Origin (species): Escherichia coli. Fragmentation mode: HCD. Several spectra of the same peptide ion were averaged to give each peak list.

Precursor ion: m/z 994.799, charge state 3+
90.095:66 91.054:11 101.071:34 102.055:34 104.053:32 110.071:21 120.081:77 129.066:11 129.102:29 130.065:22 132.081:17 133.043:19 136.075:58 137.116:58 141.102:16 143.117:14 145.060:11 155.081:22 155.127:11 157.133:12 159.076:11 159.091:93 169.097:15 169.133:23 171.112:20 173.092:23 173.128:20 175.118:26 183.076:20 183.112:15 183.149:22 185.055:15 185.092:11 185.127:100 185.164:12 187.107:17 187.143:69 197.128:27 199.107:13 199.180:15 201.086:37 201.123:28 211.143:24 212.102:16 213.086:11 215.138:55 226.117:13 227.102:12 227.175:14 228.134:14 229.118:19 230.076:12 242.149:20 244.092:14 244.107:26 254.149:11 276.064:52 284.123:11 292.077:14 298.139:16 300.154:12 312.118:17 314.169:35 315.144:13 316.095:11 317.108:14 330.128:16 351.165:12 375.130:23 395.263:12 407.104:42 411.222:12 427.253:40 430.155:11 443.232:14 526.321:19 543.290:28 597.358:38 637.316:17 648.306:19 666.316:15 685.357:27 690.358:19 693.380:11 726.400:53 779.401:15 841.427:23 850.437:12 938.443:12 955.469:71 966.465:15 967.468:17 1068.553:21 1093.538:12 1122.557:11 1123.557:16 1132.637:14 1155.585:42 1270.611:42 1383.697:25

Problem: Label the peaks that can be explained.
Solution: a1+ at 102.055; immonium M at 104.053; immonium W at 159.091; a2+ at 173.092; b2-H2O+ at 183.076; y1+ at 185.127; b2+ at 201.086; internal LAG at 242.149; internal EAV at 300.154; b3-H2O+ at 312.118; y2+ at 314.169; internal AGW at 315.144; b3+ at 330.128; y3+ at 427.253; internal NDEA at 430.155; y4+ at 526.321; y5+ at 597.358; b6-H2O+ at 648.306; b6+ at 666.316; y6+ at 726.400; b7+ at 779.401; y7+ at 841.427; b8+ at 850.437; y8-NH3+ at 938.443; y8+ at 955.469; y9+ at 1068.553; b10+ at 1093.538; y10+ at 1155.585; y11+ at 1270.611; y12+ at 1383.697

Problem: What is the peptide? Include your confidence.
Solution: EAEAK[Label:13C(6)15N(2)]ELAGWMC[Carboxymethyl]DVLDSINDEAVIER[Label:13C(6)15N(4)] [near certain, 99%]

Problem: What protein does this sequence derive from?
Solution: Serine hydroxymethyltransferase (glyA, P0A825), residues 376 to 401.

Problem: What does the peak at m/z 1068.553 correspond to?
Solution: The peak at m/z 1068.553 belongs to y9+, i.e. the last 9 residues (INDEAVIER), charge 1+.